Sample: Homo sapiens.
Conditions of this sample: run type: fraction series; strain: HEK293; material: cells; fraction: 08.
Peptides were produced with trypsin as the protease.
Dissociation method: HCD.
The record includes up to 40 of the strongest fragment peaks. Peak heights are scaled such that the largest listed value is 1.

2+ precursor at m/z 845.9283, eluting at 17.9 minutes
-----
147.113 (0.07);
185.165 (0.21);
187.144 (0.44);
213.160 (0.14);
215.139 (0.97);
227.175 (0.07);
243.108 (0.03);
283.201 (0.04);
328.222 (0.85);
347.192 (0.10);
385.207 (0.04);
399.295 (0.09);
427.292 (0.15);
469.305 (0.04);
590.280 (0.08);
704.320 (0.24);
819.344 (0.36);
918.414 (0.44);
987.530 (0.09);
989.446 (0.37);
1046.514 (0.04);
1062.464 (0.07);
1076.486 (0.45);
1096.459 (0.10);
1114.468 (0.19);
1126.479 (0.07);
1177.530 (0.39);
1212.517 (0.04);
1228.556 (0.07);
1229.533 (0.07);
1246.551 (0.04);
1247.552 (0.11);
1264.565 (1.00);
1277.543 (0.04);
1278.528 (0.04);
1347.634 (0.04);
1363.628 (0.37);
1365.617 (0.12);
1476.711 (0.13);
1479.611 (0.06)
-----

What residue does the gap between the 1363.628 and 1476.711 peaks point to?
Difference 113.083, in line with leucine or isoleucine (L/I) (residue mass 113.084).

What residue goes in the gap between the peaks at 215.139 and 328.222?
The gap equals 113.083 and corresponds to leucine or isoleucine (L/I), which has a residue mass of 113.084.

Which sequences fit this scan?
TLLVSTSAVDNNEAQ(deam)K, 95%

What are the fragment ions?
147.11 [y1]; 185.17 [int LV-CO]; 187.14 [a2]; 213.16 [int LV]; 215.14 [b2]; 227.18 [int LL]; 328.22 [b3]; 347.19 [y3]; 399.30 [a4]; 427.29 [b4]; 590.28 [y5]; 704.32 [y6]; 819.34 [y7]; 918.41 [y8]; 987.53 [b10]; 989.45 [y9]; 1076.49 [y10]; 1177.53 [y11]; 1246.55 [y12-H2O]; 1247.55 [y12-NH3]; 1264.57 [y12]; 1363.63 [y13]; 1476.71 [y14]

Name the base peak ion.
The ion y12 accounts for m/z 1264.565: the last 12 residues (STSAVDNNEAQK), charge 1+.

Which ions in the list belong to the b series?
b2, b3, b4 and b10.

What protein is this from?
RNA-binding protein 26 (RBM26, Q5T8P6), residues 710 to 725.

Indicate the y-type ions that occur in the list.
y1, y3, y5, y6, y7, y8, y9, y10, y11, y12, y13 and y14.